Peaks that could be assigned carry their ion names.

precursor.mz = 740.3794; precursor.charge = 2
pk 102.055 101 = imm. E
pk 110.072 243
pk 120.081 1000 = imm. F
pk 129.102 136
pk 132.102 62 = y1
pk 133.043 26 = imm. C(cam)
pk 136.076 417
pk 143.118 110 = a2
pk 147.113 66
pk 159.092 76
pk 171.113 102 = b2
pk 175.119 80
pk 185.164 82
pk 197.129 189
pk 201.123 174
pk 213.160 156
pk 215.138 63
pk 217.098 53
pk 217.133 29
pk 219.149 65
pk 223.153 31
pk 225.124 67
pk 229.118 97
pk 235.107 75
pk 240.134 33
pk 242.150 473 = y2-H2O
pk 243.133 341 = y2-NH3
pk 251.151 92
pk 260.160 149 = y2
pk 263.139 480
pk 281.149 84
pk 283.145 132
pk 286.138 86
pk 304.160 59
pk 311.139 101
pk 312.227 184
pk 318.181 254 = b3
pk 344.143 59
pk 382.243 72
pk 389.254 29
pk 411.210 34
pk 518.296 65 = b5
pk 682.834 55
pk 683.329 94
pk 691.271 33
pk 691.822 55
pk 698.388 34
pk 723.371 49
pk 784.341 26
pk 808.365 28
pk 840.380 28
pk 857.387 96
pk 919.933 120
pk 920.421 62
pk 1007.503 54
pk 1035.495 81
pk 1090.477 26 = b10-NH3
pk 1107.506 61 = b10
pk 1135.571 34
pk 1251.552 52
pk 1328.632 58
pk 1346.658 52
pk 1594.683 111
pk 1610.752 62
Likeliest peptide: GLFVTC(cam)TAQEIQI
Reliability: 99%
Mods: carbamidomethylation on C6
Theoretical neutral mass: 1478.7439 Da
Precursor error: +0.2 ppm
Matched intensity: 37%
Organism: Nematostella vectensis
Termini: one end was not made by the enzyme

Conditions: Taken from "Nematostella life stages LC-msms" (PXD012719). organism=Nematostella vectensis. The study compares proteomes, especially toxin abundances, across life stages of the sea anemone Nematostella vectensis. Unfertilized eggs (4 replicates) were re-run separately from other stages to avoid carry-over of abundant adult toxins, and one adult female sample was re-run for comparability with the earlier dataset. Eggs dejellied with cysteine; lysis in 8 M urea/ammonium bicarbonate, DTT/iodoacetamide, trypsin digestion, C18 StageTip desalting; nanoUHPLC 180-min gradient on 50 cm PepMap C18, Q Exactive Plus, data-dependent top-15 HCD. Digestion enzyme: trypsin. Fragment peaks have been charge-reduced to 1+ wherever their charge could be determined.